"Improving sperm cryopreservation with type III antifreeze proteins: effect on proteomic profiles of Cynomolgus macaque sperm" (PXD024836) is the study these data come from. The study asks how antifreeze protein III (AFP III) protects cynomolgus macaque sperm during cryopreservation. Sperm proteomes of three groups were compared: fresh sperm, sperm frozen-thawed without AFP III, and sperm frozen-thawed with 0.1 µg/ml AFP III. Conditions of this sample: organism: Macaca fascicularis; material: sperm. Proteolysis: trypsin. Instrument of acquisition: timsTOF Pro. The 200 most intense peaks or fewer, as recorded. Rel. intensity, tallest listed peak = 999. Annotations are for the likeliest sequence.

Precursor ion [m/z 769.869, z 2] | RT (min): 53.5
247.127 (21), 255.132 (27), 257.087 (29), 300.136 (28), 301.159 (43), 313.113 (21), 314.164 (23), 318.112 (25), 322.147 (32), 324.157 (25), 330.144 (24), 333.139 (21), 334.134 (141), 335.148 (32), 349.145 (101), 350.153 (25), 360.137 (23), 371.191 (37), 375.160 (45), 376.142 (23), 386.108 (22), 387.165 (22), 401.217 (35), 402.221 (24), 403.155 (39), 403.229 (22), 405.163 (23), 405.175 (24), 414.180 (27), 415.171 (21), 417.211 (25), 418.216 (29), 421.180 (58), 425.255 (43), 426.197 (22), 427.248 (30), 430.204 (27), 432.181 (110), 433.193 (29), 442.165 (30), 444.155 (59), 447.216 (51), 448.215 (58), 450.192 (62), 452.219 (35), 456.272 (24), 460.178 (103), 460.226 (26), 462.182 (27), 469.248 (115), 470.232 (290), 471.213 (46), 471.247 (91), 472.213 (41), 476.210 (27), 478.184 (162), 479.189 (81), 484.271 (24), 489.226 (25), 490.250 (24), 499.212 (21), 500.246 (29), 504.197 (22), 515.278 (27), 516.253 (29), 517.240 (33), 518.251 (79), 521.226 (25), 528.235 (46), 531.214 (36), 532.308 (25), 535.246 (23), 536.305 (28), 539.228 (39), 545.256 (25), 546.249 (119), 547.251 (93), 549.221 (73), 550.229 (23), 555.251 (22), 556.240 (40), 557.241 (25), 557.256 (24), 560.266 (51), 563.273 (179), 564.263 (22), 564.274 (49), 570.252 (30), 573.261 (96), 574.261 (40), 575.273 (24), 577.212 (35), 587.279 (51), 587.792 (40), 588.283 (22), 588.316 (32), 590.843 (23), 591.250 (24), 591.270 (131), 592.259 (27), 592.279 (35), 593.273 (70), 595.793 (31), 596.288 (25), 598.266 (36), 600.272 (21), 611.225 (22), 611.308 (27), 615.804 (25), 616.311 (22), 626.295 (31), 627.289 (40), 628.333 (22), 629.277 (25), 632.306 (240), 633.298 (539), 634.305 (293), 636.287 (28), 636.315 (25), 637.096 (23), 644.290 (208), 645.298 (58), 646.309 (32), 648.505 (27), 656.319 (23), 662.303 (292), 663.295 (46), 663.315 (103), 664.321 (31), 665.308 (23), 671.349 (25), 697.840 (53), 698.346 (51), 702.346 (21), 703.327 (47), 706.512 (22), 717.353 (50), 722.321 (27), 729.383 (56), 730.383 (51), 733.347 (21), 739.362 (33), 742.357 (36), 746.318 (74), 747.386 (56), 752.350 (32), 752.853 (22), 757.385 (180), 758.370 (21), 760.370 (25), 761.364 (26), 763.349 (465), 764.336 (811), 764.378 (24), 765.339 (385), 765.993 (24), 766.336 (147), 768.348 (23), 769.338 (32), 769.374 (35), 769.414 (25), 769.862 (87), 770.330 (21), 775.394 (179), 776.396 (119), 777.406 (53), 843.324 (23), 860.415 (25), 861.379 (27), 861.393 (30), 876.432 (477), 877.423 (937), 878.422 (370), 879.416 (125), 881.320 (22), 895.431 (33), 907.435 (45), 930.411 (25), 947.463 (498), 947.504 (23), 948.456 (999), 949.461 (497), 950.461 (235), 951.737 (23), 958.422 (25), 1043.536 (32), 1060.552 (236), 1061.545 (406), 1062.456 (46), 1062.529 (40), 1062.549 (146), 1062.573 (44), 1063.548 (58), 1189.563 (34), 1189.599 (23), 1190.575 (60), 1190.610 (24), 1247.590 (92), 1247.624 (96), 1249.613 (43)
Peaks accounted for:
349.145	b4
371.191	int(GELA)
430.204	y7-H2O++
450.192	a5
452.219	y4-H2O
460.178	b5-H2O
470.232	y4
478.184	b5
479.189	b5 13C
573.261	b6-H2O
574.261	b6-H2O 13C
587.279	y10-NH3++
591.270	b6
592.279	b6 13C
595.793	y10++
633.298	y5
634.305	y5 13C
644.290	b7-H2O
645.298	b7-H2O 13C
662.303	b7
697.840	y12++
698.346	y12++ 13C
746.318	y6-H2O
757.385	b8-H2O
761.364	precursor-NH3++
764.336	y6
765.339	y6 13C
766.336	y6 13C2
769.862	precursor++
775.394	b8
776.396	b8 13C
777.406	b8 13C2
877.423	y7
878.422	y7 13C
948.456	y8
949.461	y8 13C
950.461	y8 13C2
1043.536	y9-H2O
1061.545	y9
1062.549	y9 13C
1063.548	y9 13C2
1190.575	y10
1247.624	y11
Assignment: GSFGELALMYN(-17.03)TPR
Reliability: long shot